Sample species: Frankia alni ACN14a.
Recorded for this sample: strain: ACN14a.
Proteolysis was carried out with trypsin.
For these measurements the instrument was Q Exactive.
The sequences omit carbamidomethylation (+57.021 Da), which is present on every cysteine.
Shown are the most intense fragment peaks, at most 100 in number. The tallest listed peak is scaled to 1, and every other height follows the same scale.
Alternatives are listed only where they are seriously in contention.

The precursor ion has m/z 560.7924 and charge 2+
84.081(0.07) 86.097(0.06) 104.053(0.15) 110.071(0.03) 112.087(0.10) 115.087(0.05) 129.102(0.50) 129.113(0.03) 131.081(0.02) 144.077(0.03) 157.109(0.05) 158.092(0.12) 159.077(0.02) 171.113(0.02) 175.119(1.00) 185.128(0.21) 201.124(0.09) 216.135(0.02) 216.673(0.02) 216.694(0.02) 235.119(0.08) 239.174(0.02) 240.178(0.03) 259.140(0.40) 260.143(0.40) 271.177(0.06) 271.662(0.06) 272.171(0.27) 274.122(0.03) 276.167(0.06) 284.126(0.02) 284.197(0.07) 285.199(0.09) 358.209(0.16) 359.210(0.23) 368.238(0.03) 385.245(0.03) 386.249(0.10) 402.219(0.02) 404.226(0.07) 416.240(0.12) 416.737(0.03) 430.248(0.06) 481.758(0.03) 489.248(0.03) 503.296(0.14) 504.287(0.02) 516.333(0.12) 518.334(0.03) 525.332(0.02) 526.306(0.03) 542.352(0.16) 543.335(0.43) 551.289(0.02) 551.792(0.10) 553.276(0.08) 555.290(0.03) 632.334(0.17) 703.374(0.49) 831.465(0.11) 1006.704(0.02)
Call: ASMKAEVASAR (0.99)
PTMs: none
Mass error: -0.4 ppm
Protein's organism: Frankia alni
Identified fragments: y1 (175.119), y7 (703.374), y6 (632.334), immonium M (104.053), y5 (503.296), y8²⁺ (416.240), y1-NH3 (158.092), y8 (831.465), immonium R-NH3 (112.087), precursor-H2O²⁺ (551.792), immonium K-NH3 (84.081), y4 (404.226), y1-H2O (157.109), y9²⁺ (481.758), immonium R (129.113), b5 (489.248), b2 (159.077), a2 (131.081)